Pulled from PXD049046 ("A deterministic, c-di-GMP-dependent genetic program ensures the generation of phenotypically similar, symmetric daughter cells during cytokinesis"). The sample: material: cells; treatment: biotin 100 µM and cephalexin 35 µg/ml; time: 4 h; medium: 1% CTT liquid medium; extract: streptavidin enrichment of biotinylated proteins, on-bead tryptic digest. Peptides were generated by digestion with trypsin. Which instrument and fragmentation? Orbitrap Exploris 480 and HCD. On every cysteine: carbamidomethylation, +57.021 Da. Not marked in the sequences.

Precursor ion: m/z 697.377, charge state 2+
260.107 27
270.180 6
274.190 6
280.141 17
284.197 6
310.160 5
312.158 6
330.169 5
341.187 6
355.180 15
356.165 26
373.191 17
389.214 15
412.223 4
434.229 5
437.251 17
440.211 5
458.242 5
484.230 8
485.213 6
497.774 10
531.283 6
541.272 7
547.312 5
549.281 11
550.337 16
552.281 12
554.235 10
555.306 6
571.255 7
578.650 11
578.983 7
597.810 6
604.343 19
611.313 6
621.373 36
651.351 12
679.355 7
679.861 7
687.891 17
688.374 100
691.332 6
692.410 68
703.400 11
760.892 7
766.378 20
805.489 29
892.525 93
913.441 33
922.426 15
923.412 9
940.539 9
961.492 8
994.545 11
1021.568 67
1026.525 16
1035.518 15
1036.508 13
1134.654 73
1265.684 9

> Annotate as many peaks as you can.
ion	m/z
precursor-H2O++	688.374
y8	892.525
y10	1134.654
y6	692.410
y9	1021.568
y5	621.373
y7	805.489
b2	260.107
b3-NH3	356.165
y5-NH3	604.343
b3	373.191
y3	437.251
y4	550.337
b3-H2O	355.180
y11	1265.684
b5-H2O	571.255
LES-H2O internal	312.158
y2	274.190
LES internal	330.169

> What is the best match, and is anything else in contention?
QMLESLAALYVR (near certain, 99%)
Likely interfering peptide: AAHAAGLTHHNIKPENVLFDVYGNAK/4 at m/z 697.61, with b3 280.141, y4 389.214, y5 552.281, y6 651.351, y7 766.378, y8 913.441, y9 1026.525